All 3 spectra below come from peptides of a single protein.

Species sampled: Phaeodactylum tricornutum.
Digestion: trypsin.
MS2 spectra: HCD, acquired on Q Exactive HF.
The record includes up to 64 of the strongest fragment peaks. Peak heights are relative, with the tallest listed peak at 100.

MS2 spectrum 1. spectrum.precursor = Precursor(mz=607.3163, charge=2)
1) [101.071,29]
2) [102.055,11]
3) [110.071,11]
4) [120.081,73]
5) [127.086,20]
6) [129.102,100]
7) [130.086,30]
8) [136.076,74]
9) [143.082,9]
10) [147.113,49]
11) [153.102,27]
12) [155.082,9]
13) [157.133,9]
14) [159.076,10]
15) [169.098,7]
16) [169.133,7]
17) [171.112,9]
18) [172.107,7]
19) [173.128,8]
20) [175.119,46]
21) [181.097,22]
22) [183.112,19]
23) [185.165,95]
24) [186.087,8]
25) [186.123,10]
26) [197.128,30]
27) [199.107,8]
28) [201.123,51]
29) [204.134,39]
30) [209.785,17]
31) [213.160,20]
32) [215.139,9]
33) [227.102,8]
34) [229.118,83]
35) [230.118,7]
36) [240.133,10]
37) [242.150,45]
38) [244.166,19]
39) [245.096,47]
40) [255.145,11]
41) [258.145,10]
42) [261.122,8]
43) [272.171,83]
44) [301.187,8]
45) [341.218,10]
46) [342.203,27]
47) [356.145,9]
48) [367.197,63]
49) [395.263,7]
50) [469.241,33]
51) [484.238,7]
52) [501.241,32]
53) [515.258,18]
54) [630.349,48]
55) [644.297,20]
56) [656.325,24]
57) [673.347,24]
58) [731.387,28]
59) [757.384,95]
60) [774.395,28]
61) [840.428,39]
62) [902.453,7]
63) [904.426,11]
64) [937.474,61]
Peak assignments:
102.055 imm E
175.119 y1
185.165 a2
213.160 b2
255.145 y2-NH3
272.171 y2
469.241 y8-CH4SO 2+
501.241 y8 2+
515.258 y4
644.297 y5
757.384 y6
904.426 y7
937.474 y8-CH4SO
Candidates:
1) VLPM(+15.99)LENEPR, 0.99

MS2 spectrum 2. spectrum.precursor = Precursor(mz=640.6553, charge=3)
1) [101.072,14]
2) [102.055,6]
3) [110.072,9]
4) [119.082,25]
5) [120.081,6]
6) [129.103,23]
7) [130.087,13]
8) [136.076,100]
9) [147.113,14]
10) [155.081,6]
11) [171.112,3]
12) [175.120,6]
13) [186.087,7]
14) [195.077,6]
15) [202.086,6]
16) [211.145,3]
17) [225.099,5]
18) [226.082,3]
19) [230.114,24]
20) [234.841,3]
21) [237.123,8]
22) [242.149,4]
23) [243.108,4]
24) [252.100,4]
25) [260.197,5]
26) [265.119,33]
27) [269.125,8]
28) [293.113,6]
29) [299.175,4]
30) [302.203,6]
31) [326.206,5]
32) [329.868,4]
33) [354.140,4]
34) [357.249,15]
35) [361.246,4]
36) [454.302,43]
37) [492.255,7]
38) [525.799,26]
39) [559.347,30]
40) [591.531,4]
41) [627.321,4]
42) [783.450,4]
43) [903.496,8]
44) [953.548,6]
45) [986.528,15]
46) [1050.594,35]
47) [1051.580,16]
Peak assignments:
101.072 imm Q
102.055 imm E
110.072 imm H
129.103 y1-H2O
130.087 y1-NH3
136.076 imm Y
147.113 y1
155.081 internal-PG
171.112 internal-GL
186.087 internal-NA
225.099 internal-SH
243.108 internal-QN
260.197 y2
265.119 a2
293.113 b2
361.246 y3
492.255 internal-PGLSH
525.799 y10 2+
559.347 y5
783.450 y7
953.548 y9
1050.594 y10
Candidates:
1) YEQNATYPGLSHPTTLK, 0.99

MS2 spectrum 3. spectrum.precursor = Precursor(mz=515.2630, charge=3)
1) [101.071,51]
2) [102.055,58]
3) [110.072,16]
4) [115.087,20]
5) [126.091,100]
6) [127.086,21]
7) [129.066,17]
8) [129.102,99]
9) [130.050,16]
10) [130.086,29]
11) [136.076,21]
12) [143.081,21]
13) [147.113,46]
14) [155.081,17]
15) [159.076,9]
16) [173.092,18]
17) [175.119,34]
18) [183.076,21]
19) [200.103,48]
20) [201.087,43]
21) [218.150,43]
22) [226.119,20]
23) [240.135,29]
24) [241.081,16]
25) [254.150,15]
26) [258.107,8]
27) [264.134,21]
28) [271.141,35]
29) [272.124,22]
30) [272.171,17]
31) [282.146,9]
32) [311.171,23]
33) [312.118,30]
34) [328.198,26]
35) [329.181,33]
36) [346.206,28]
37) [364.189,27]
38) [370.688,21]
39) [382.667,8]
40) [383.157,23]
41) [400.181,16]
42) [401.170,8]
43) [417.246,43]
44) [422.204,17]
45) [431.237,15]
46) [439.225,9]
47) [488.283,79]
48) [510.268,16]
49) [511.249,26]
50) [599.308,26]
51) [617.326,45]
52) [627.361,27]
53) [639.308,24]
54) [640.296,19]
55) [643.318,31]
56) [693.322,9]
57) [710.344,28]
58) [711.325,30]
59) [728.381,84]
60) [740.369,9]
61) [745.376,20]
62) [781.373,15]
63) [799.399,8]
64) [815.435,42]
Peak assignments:
101.071 a1
102.055 imm E
115.087 internal-AA-CO
129.102 y1-H2O
130.086 y1-NH3
143.081 internal-AA
147.113 y1
173.092 internal-AE-CO
183.076 internal-AE-H2O
200.103 internal-AQ
201.087 internal-AE
218.150 y2
240.135 b2-NH3
258.107 internal-QE
271.141 internal-AAQ
272.124 internal-AEA
311.171 b3-NH3
328.198 b3
329.181 y3-NH3
346.206 y3
364.189 y7-H2O 2+
400.181 internal-EAAQ
401.170 internal-AEAE
417.246 y4
488.283 y5
510.268 b5-H2O
511.249 b5-NH3
617.326 y6
639.308 b6-H2O
640.296 b6-NH3
710.344 b7-H2O
711.325 b7-NH3
799.399 b8
Candidates:
1) QKAEAEAAQEAAQAK, 0.99

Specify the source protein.
TPR-like protein (PTTT1_LOCUS27119, A0A8J9SXT9).

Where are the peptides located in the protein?
YEQNATYPGLSHPTTLK (11-27), VLPMLENEPR (65-74), QKAEAEAAQEAAQAK (176-190).

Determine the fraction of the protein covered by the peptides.
The coverage comes to 42 of 196 residues, or 21%.